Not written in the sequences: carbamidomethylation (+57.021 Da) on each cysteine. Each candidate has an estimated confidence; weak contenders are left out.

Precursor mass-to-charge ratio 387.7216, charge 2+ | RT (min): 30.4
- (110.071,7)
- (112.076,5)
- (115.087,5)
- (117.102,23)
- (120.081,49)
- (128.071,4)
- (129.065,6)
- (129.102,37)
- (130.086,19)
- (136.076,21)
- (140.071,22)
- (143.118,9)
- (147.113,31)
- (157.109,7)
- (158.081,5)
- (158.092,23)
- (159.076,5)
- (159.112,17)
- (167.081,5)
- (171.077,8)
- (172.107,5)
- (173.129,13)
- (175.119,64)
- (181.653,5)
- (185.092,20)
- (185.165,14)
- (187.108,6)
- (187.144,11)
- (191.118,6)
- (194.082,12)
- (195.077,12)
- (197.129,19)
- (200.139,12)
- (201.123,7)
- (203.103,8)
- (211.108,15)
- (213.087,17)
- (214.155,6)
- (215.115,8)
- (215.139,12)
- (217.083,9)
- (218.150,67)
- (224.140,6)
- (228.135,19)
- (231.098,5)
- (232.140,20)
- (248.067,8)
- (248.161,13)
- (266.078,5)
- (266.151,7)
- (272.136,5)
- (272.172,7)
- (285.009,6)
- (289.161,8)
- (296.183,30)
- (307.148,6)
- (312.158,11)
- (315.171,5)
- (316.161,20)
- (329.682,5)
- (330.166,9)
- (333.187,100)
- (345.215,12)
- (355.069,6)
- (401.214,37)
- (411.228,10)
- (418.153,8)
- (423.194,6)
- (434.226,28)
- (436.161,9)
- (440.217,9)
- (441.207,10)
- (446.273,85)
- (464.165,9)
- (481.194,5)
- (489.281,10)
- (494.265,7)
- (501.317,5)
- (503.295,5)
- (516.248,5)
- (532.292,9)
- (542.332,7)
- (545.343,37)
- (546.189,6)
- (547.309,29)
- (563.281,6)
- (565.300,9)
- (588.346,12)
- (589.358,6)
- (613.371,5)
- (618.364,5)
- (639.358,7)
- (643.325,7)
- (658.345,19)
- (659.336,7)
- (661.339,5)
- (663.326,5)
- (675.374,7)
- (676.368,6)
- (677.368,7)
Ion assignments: 147.113 y1 +K; 218.150 y2 +A; 434.226 y4 +TD; 547.309 y5 +L; 675.374 y6 +Q; 228.135 b2 +VQ; 129.102 y1-18; 130.086 y1-17; 201.123 y2-17; 315.171 y3-18; 658.345 y6-17; 211.108 b2-17; 200.139 a2
Candidate sequences:
  VQLTDAK	0.98
PTMs: none | Elemental formula: C33H59N9O12 | Theoretical neutral mass: 773.4283 Da | Intensity explained: 21% | Observed mass: 773.429 Da | Order not shown by the fragments: T4-D5

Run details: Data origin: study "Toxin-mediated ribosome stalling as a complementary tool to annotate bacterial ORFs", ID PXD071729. The sample was prepared from Mycobacterium tuberculosis H37Rv. The protease used was trypsin. Source instrument: Orbitrap Eclipse.